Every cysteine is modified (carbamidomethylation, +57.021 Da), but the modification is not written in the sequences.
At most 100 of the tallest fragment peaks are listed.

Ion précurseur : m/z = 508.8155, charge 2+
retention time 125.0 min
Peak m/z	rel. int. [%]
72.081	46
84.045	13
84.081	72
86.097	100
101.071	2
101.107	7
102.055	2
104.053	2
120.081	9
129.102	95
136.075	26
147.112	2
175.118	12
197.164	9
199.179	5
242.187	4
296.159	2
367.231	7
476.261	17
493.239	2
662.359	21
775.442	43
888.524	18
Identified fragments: Imm-V (72.081); Imm-K-NH3 (84.081); Imm-L/I (86.097); a1 (101.107); Imm-F (120.081); y1 (175.118); b2 (242.187); y4 (476.261); y6 (662.359); y7 (775.442); y8 (888.524)
Possible sequences:
1. KLLSVPGFR - 99%
PTMs: none; Error: -1.4 ppm; Explained intensity: 68%; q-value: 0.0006; Measured neutral mass: 1015.616 Da; Order not shown by the fragments: S4-V5, P6-F8

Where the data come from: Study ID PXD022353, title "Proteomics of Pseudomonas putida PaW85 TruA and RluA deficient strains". Species of origin: Pseudomonas putida KT2440. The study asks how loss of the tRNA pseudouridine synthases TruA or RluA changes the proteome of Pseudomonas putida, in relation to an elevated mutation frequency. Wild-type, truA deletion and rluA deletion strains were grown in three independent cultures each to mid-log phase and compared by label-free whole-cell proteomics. Sample details: strain: PaW85 (KT2440 isogenic); material: whole cells; genotype: rluA deletion; medium: M9 glucose + casamino acids; time: mid-log phase. The peptides result from digestion with trypsin. Instrument of acquisition: LTQ Orbitrap XL.